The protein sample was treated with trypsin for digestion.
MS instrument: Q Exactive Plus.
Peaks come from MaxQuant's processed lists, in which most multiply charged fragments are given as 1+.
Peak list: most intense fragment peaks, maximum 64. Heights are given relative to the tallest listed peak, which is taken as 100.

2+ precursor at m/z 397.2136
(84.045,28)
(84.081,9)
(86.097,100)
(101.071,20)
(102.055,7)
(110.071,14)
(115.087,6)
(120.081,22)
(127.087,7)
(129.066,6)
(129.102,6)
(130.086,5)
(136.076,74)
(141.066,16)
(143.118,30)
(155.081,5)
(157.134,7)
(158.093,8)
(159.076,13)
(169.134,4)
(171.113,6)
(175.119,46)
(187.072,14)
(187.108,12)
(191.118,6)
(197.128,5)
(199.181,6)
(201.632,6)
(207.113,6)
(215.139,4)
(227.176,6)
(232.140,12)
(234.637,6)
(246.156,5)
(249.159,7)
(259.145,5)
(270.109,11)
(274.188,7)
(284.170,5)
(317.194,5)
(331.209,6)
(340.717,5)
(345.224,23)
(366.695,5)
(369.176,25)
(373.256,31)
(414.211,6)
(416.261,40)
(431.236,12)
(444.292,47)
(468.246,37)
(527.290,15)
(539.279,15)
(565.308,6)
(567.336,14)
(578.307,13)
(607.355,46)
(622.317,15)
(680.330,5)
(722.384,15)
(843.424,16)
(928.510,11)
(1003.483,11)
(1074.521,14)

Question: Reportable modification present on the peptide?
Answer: No modification to report.

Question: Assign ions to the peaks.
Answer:
175.119,y1
274.188,y2
373.256,y3
444.292,y4
607.355,y5
722.384,y6
187.072,b2
158.093,y1-NH3
159.076,a2
136.076,Imm-Y

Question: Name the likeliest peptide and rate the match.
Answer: ADYAVVR
ID confidence: 99%

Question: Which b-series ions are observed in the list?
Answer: b2.